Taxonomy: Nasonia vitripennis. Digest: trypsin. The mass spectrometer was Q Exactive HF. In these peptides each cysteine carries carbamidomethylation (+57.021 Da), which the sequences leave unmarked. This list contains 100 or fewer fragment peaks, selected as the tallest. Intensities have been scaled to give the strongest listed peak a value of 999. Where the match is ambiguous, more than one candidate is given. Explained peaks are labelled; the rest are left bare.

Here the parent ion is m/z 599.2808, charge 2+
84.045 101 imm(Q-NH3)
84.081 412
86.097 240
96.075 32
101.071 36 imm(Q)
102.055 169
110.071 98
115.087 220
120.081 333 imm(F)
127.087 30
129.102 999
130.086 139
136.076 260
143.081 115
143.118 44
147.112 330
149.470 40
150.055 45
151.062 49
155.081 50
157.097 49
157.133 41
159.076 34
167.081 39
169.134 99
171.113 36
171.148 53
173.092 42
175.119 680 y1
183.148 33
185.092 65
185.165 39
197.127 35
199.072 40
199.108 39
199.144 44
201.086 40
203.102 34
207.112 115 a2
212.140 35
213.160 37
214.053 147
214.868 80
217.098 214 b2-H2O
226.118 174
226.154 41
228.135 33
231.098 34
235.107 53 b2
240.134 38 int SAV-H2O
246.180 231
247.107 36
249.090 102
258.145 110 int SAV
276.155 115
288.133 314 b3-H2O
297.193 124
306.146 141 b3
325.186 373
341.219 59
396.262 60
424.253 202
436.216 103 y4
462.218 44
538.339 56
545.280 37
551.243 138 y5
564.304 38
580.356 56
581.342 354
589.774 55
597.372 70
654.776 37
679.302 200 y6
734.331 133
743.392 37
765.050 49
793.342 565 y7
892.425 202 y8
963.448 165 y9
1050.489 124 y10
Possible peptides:
1. FSAVNQDSSSR | 0.99
Modifications: none | Chemical formula: C48H76N16O20 | Mass error: +4.1 ppm | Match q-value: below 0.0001 | From protein: Uncharacterized protein (A0A7M7H9V9) | Position in protein: 1353-1363